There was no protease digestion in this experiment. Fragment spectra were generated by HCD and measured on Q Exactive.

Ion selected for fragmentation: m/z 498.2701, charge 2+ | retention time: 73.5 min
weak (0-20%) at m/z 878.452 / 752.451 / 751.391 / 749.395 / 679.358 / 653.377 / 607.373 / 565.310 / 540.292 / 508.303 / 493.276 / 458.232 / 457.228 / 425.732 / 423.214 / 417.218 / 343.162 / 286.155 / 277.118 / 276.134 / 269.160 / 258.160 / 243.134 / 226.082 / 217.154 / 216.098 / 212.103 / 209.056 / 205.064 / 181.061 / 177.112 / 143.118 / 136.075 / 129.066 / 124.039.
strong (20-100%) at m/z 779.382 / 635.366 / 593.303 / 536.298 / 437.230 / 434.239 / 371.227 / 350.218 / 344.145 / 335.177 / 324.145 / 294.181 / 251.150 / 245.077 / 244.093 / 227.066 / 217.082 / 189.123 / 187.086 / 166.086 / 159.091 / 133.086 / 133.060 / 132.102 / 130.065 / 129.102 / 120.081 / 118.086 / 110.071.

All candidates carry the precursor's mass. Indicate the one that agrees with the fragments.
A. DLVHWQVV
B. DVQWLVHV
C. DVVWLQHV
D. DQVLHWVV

D
b and y ions with a match: 4 for A, 4 for B, 2 for C and 10 for D.

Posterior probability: 99%
Identified fragments: y1 +V = 118.086, y2 +V = 217.154, y4 +HW = 540.292, y5 +L = 653.377, y6 +V = 752.451, b2 +DQ = 244.093, b3 +V = 343.162, b5 +LH = 593.303, b6 +W = 779.382, b7 +V = 878.452, b2-H2O = 226.082, b2-NH3 = 227.066, a2 = 216.098, a5 = 565.310, a6 = 751.391, int(VLH) = 350.218, int(HWV) = 423.214, int(LHW) = 437.230, int(VLHW) = 536.298, imm(H) = 110.071, imm(W) = 159.091